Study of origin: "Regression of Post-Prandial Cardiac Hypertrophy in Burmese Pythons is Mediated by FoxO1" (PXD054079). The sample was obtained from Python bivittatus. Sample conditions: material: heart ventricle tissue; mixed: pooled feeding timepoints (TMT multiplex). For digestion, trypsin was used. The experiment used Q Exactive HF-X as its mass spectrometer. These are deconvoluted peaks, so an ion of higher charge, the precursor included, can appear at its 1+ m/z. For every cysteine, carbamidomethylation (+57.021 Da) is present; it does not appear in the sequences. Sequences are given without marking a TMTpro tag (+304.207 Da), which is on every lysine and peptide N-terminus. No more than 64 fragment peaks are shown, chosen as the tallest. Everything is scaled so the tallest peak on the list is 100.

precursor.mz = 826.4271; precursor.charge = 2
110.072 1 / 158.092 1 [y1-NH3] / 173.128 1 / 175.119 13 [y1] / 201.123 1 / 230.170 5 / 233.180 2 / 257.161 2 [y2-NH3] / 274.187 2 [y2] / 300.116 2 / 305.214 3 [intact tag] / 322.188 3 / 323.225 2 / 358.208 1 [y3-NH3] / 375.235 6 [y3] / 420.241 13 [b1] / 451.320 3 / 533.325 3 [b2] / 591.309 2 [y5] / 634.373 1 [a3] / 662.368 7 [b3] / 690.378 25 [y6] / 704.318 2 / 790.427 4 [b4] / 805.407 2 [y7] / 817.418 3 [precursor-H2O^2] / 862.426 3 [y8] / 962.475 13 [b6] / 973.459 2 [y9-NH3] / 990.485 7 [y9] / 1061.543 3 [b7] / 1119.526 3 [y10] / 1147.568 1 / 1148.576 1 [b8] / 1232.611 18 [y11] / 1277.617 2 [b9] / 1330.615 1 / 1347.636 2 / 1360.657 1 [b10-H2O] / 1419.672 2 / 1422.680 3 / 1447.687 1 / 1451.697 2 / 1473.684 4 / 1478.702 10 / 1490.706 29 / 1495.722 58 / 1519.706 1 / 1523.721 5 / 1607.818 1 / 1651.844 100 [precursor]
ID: DLEQGDVSETVR [99%]
Calculated monoisotopic mass: 1650.8385 Da; Mass error: +0.7 ppm; Bond coverage: 11 of 11; Species: Python bivittatus; Order taken from the database: none